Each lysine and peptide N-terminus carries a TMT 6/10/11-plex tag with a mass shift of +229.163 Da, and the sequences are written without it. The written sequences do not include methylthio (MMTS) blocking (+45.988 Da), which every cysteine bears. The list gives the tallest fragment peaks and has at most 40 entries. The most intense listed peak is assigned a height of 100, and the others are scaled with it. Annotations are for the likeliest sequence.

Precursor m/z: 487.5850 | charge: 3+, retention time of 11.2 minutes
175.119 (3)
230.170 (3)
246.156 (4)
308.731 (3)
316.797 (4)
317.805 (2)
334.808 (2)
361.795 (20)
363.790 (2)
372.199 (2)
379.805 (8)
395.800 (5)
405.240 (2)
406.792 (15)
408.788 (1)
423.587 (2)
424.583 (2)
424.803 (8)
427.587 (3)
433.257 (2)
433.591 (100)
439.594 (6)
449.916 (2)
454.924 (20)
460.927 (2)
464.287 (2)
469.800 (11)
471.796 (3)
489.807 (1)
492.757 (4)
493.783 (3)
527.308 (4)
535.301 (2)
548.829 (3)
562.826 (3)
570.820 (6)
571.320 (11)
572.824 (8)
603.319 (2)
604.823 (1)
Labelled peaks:
175.119 → y1
246.156 → y2
372.199 → y4-H3PO4
493.783 → y7-H3PO4++
454.924 → precursor-H3PO4+++
230.170 → tag ion
Top hit: M[Oxidation]KQEGS[Phospho]AR (90%)
Mods: oxidation on M1 and phosphorylation on S6
Molecular formula: C51[13C]8H104N15[15N]2O21PS
Mass error: +4.9 ppm
Matched intensity: 12%
Cleavages seen: 2 of 7
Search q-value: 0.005
Source protein: 26S proteasome non-ATPase regulatory subunit 3 (Psmd3, P14685)
Location: 1-8
Precursor neutral mass: 1459.733 Da
Order taken from the database: M1-S6

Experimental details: Origin (species): Mus musculus. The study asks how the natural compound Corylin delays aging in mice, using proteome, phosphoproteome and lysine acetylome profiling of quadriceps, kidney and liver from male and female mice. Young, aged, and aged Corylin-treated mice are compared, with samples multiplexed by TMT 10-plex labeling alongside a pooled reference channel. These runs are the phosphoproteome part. Experimental condition: strain: C57BL/6J; material: quadriceps muscle; extract: TiO2 phosphopeptide enrichment (acetyl-lysine flow-through); sex: male; mixed groups: young, aged, aged + Corylin, pooled reference. Proteins were digested with trypsin. Recorded on Orbitrap Fusion Lumos.